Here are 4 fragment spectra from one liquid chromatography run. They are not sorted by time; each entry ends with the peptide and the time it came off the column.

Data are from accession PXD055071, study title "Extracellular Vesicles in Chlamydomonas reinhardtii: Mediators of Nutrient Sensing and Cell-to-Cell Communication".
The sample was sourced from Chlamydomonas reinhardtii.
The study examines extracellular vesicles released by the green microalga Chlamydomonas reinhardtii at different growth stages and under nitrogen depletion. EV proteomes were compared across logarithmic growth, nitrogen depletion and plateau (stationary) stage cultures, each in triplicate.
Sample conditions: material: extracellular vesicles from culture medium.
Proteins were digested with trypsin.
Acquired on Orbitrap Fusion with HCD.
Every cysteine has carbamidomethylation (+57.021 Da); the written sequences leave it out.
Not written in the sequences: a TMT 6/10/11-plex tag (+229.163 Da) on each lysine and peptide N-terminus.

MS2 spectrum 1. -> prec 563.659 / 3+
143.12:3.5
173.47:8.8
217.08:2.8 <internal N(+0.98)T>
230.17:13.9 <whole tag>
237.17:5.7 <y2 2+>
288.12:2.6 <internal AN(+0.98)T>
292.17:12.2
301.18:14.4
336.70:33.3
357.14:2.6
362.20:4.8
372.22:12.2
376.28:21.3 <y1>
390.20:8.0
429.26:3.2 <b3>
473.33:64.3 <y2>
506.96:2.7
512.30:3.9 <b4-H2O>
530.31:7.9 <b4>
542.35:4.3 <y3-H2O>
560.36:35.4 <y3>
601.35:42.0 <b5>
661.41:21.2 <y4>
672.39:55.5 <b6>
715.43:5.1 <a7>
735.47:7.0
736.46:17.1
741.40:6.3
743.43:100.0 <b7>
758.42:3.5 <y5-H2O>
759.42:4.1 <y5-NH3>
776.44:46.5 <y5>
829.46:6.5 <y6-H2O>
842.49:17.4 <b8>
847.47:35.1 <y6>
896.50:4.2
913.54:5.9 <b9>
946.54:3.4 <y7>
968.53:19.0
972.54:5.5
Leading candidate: GAATAAAVAN(+0.98)TSPK
Posterior probability: 99%
Other contenders: none
RT (min): 12.8

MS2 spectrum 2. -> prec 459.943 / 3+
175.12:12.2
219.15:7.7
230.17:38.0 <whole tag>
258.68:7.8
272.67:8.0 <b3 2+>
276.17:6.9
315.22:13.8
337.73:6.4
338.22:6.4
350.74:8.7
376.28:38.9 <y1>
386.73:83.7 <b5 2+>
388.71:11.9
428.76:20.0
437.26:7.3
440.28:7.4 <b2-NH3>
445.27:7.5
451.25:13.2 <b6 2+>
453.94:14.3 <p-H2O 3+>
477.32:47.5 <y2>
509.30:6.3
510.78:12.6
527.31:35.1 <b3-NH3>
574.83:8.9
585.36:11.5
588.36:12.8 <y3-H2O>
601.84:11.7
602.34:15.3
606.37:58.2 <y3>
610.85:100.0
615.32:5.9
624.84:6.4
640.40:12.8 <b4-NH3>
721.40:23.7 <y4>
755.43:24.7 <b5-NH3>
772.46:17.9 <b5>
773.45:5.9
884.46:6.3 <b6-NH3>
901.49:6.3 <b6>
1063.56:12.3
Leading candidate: RASLDETK
Posterior probability: 99%
Other contenders: none
RT (min): 9.2

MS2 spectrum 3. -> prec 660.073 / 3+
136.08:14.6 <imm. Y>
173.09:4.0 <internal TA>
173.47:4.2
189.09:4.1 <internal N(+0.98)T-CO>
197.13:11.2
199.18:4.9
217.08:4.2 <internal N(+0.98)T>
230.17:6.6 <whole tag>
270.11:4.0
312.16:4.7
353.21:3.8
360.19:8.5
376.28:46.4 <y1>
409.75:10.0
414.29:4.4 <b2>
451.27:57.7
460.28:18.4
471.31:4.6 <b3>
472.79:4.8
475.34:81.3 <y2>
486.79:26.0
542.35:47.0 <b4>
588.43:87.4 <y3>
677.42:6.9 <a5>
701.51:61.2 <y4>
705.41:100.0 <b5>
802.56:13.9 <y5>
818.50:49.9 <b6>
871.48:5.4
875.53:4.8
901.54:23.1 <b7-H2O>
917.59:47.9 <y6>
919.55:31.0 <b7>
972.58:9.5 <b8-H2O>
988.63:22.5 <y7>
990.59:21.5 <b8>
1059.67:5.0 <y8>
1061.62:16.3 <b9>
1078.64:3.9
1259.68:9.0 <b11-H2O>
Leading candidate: LAGAYLTAAN(+0.98)TIIVK
Posterior probability: 99%
Other contenders: none
RT (min): 32.0

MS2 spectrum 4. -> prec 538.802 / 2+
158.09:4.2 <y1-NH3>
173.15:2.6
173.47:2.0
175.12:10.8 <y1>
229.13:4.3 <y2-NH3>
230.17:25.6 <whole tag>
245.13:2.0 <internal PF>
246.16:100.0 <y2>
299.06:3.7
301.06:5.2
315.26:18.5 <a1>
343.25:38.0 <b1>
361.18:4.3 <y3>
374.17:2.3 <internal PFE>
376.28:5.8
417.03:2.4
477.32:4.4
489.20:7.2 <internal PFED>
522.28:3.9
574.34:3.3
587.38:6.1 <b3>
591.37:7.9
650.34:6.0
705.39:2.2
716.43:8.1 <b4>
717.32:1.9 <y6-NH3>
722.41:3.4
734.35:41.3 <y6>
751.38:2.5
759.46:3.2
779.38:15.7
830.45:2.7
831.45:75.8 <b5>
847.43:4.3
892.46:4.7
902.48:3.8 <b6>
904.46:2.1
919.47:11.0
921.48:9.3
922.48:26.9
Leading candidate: LPFEDAR
Posterior probability: 98%
Other contenders: none
RT (min): 20.9